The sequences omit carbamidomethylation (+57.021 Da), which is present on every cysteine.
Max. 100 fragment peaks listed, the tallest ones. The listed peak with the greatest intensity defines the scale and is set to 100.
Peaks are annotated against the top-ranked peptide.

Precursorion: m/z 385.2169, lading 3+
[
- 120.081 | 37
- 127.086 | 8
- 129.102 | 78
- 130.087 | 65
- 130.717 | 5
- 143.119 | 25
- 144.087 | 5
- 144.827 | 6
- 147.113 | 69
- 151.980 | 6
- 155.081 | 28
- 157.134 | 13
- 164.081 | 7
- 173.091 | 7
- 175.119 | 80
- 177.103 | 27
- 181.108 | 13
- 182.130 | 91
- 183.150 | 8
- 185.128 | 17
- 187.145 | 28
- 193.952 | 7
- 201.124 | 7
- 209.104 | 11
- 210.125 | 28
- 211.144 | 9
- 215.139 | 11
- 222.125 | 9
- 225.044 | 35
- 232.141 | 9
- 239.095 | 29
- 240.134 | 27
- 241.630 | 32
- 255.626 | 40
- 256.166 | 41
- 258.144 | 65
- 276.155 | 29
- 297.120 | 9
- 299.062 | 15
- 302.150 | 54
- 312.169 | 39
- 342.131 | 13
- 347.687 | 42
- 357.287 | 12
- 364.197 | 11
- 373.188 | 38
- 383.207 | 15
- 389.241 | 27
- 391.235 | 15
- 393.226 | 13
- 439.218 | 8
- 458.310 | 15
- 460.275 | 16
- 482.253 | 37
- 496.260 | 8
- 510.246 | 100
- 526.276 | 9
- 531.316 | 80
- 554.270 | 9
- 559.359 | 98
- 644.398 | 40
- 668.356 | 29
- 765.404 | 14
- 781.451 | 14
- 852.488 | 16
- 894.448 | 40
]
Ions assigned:
* 147.11 = y1
* 276.16 = y2
* 389.24 = y3
* 460.28 = y4
* 531.32 = y5
* 644.40 = y6
* 781.45 = y7
* 391.24 = y7^2
* 852.49 = y8
* 155.08 = b2
* 302.15 = b3
* 373.19 = b4
* 510.25 = b5
* 255.63 = b5^2
* 312.17 = b6^2
* 347.69 = b7^2
* 765.40 = b8
* 383.21 = b8^2
* 129.10 = y1-18
* 130.09 = y1-17
* 258.14 = y2-18
* 127.09 = a2
* 482.25 = a5
* 157.13 = int(LA-28)
* 181.11 = int(AH-28)
* 185.13 = int(LA)
* 209.10 = int(AH)
* 256.17 = int(LAA)
* 393.23 = int(AHLA)
* 120.08 = immonium F
Peptide call: PGFAHLAALEK [0.99]
Chemical formula: C54H84N14O14
Calculated monoisotopic mass: 1152.6291 Da
Error: -0.2 ppm
Backbone bonds with an ion: 9 of 10
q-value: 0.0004
Precursor neutral mass: 1152.629 Da
Termini: one end was not made by the enzyme

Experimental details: Species listed for the study: Spodoptera frugiperda and Trichoplusia ni. The sample: strain: High Five; material: cells; extract: tryptic peptides, high pH reversed-phase prefractionated; method: MaxQuant Andromeda peak list, HCD FTMS. The enzyme used for digestion was trypsin. These are deconvoluted peaks, so an ion of higher charge, the precursor included, can appear at its 1+ m/z.